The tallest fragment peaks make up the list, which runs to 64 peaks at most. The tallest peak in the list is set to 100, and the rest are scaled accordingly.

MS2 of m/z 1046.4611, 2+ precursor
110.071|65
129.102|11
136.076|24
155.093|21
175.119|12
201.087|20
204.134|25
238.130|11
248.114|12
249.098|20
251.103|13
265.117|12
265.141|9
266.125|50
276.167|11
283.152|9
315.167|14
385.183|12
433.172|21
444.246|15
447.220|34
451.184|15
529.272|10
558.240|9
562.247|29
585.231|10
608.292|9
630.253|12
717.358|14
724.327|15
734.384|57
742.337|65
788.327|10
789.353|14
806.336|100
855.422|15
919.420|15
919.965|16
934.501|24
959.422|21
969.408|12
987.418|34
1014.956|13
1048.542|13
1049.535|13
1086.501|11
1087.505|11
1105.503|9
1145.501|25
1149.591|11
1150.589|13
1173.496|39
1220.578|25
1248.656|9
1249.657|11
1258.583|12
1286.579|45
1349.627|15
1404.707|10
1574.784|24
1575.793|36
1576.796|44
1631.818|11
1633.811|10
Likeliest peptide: AEYSIDGGGHWLPM[+15.9949]N[+0.9840]NEGK (0.85)
Chemical formula: C90H130N24O32S
Precursor mass error: +3.5 ppm
Identified fragments: y7+ at 806.336, y7-CH4SO+ at 742.337, imm(H) at 110.071, b12+ at 1286.579, b11+ at 1173.496, b10+ at 987.418, y4+ at 447.220, y5+ at 562.247, a11+ at 1145.501, y2+ at 204.134, imm(Y) at 136.076, b4-H2O+ at 433.172, a10+ at 959.422, b2+ at 201.087, b4+ at 451.184, y13-CH4SO+ at 1349.627, y8+ at 919.420, y8-CH4SO+ at 855.422, y3-H2O+ at 315.167, b10-H2O+ at 969.408, a12+ at 1258.583, y1-H2O+ at 129.102, y7-H2O+ at 788.327, y9+ at 1105.503

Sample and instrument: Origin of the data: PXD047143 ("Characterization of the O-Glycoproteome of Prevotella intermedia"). Derived from Prevotella intermedia ATCC 25611 = DSM 20706. Digested with trypsin. Run on Orbitrap Fusion Lumos.